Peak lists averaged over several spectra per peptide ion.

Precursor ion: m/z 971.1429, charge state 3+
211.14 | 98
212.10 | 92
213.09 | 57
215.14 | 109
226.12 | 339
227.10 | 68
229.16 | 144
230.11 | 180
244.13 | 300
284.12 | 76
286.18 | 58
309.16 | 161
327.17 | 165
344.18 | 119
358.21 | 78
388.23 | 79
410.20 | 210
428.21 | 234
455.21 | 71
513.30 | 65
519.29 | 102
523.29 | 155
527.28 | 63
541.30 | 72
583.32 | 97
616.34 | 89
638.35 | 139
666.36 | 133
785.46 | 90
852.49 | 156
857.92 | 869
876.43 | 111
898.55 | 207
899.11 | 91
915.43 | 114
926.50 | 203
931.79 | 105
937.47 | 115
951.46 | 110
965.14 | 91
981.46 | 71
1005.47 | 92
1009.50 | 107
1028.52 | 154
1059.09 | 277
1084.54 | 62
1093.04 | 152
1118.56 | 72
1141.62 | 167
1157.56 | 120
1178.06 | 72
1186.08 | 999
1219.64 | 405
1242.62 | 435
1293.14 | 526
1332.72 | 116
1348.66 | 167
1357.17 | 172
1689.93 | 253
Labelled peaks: 212.10 (internal QT-H2O); 215.14 (internal TI); 226.12 (internal PQ); 230.11 (internal QT); 309.16 (b3-H2O); 327.17 (b3); 388.23 (y3); 410.20 (b4-H2O); 428.21 (b4); 513.30 (a5); 523.29 (b5-H2O); 541.30 (b5); 616.34 (y5); 857.92 (y13^2); 876.43 (y7); 915.43 (y14^2); 937.47 (y23^3); 965.14 (prec-H2O^3); 1005.47 (y8); 1009.50 (b17-H2O^2); 1028.52 (y16^2); 1093.04 (y17^2); 1118.56 (y9); 1157.56 (y18^2); 1186.08 (y19^2); 1242.62 (y20^2); 1293.14 (y21^2); 1348.66 (y22-NH3^2); 1357.17 (y22^2)
Possible sequences:
1. TPQTIGEELLDYRNYLEMEVEVNR	0.99
Modified residues: none
Chemical formula: C126H199N33O44S
Intensity explained: 61%
Backbone bonds with an ion: 15 of 23
Protein match: Chromosome partition protein MukB (mukB, P22523)
Residues: 1329-1352
Order not shown by the fragments: Y12-Y15, M18-E19, V20-E21, V22-R24

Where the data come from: The specimen is from Escherichia coli. Fragmentation | HCD.